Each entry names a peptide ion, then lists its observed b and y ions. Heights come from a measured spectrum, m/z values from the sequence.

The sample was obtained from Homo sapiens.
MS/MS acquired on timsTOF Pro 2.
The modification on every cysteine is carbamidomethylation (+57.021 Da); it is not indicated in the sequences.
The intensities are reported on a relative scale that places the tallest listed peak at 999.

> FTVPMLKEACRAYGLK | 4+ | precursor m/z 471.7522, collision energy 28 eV
249.123 [543] b2
260.197 [676] y2
317.218 [698] y3
348.192 [793] b3
551.319 [397] y5
598.316 [874] y10++
654.858 [999] y11++
720.379 [764] y12++
768.905 [573] y13++
867.451 [683] y7
938.488 [543] y8
1067.530 [353] y9

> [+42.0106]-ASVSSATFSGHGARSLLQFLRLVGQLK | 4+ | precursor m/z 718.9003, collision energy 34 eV
201.087 [652] b2
260.197 [489] y2
300.155 [576] b3
387.187 [999] b4
474.219 [521] b5
544.345 [141] y5
545.257 [516] b6
723.342 [407] b15++
757.974 [293] y13++
793.373 [293] b8
836.025 [841] y14++
900.054 [380] y16++
926.615 [261] y8
968.584 [690] y17++
997.095 [635] y18++
1040.611 [456] y19++
1164.669 [228] y21++
1200.187 [510] y22++
1201.742 [402] y10
1307.198 [489] b25++

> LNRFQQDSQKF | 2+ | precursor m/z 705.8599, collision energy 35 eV
509.272 [663] y4
531.304 [353] b4
659.362 [577] b5
752.357 [577] y6
787.421 [999] b6
880.416 [620] y7
902.448 [508] b7
989.480 [405] b8
1117.538 [439] b9
1183.585 [474] y9

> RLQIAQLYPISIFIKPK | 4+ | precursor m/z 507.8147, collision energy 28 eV
244.166 [846] y2
398.251 [534] b3
485.345 [602] y4
511.335 [618] b4
521.837 [999] y9++
582.372 [854] b5
632.413 [503] y5
642.377 [168] b11++
710.431 [488] b6
745.497 [69] y6
823.515 [801] b7
832.529 [351] y7

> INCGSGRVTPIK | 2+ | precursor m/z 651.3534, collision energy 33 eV
745.341 [604] b7
770.488 [999] y7
844.409 [407] b8
857.520 [311] y8
914.542 [479] y9
945.457 [467] b9
1074.572 [317] y10
1155.594 [389] b11

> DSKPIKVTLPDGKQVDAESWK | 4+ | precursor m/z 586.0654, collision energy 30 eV
331.161 [973] b3
384.734 [999] b7++
420.224 [443] y3
549.267 [311] y4
574.291 [708] y10++
620.304 [728] y5
669.393 [503] b6
680.331 [906] y12++
690.398 [496] b13++
735.331 [655] y6
736.873 [509] y13++
787.396 [635] y14++
803.962 [562] b15++
834.399 [490] y7
836.931 [622] y15++
869.509 [370] b8
962.458 [470] y8
982.593 [569] b9
1005.031 [536] b19++
1090.553 [119] y9
1147.574 [496] y10

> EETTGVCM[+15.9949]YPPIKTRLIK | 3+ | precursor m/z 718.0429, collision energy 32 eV
259.092 [244] b2
360.140 [999] b3
768.425 [274] y12++
896.994 [403] y15++
947.518 [602] y16++
1003.508 [310] b17++
1012.039 [97] y17++

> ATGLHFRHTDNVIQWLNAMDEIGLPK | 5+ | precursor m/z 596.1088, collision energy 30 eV
244.166 [404] y2
357.250 [349] y3
414.271 [519] y4
527.355 [672] y5
625.805 [999] b11++
627.325 [374] b6
656.398 [268] y6
675.339 [795] b12++
693.858 [476] y12++
731.881 [366] b13++
771.425 [795] y7
783.426 [251] b7
795.910 [531] b14++
888.950 [553] b15++
902.465 [378] y8
920.485 [174] b8
920.985 [128] y16++
973.502 [289] y9
978.498 [315] y17++
1038.032 [81] b18++
1087.545 [472] y10
1136.560 [259] b10
1200.629 [400] y11

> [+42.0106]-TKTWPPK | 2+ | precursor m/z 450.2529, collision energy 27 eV
244.166 [412] y2
373.208 [101] b3
527.298 [399] y4
628.345 [204] y5
656.340 [999] b5
753.393 [68] b6
756.440 [134] y6